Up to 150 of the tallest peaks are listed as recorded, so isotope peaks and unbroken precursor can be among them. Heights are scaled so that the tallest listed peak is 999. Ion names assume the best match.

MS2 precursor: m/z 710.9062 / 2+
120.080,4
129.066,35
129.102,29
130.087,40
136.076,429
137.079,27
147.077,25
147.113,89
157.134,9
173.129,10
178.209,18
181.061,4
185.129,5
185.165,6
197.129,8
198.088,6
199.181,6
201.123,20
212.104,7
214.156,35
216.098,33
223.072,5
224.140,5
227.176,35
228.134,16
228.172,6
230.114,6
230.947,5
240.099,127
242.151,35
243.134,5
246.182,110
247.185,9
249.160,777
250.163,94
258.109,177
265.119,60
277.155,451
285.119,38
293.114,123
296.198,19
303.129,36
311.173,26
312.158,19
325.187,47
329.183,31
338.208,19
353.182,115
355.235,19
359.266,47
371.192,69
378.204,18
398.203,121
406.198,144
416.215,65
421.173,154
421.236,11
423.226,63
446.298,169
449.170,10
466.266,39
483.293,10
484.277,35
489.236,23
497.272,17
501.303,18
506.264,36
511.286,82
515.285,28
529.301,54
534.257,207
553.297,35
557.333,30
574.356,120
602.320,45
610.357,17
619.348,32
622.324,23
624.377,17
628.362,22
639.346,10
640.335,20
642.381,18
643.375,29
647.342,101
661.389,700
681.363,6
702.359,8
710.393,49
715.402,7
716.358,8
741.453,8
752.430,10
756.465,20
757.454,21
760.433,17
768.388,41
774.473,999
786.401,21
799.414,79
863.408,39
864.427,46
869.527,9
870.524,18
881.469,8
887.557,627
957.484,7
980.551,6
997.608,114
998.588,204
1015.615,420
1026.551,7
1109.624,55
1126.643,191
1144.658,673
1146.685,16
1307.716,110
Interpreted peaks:
mz,ion
147.113,y1+
246.182,y2+
359.266,y3+
446.298,y4+
574.356,y5+
661.389,y6+
774.473,y7+
887.557,y8+
1015.615,y9+
1144.658,y10+
1307.716,y11+
277.155,b2+
406.198,b3+
534.257,b4+
647.342,b5+
129.102,y1-H2O+
130.087,y1-NH3+
228.172,y2-H2O+
557.333,y5-NH3+
643.375,y6-H2O+
756.465,y7-H2O+
757.454,y7-NH3+
870.524,y8-NH3+
997.608,y9-H2O+
998.588,y9-NH3+
1126.643,y10-H2O+
249.160,a2+
378.204,a3+
506.264,a4+
619.348,a5+
173.129,internal-LS-CO
198.088,internal-SQ-H2O
199.181,internal-IL-CO
201.123,internal-LS
214.156,internal-QI-CO
216.098,internal-SQ
227.176,internal-IL
230.114,internal-EQ-CO
240.099,internal-EQ-H2O
242.151,internal-QI
258.109,internal-EQ
265.119,internal-YE-CO
285.119,internal-SQS-H2O
293.114,internal-YE
303.129,internal-SQS
311.173,internal-LSQ-H2O
329.183,internal-LSQ
353.182,internal-EQI-H2O
355.235,internal-QIL
371.192,internal-EQI
416.215,internal-LSQS
421.173,internal-YEQ
484.277,internal-EQIL
136.076,immonium Y
137.079,immonium Y iso1
247.185,y2+ iso1
250.163,a2+ iso1
Best hit: LYEQILSQSIVK (near certain)
Formula: C65H109N15O20
Monoisotopic mass: 1419.7973 Da
Precursor error: +0.4 ppm
Backbone bonds with an ion: 11 of 11
Species: Trichoplusia ni
Precursor neutral mass: 1419.798 Da

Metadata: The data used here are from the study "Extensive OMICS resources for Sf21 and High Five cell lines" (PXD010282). Organisms in this study: Spodoptera frugiperda and Trichoplusia ni. Sample details: strain: High Five; material: cells; extract: tryptic peptides, high pH reversed-phase prefractionated; method: MaxQuant Andromeda peak list, HCD FTMS. The digesting enzyme was trypsin. Note that fragments of known charge are reported as if singly charged.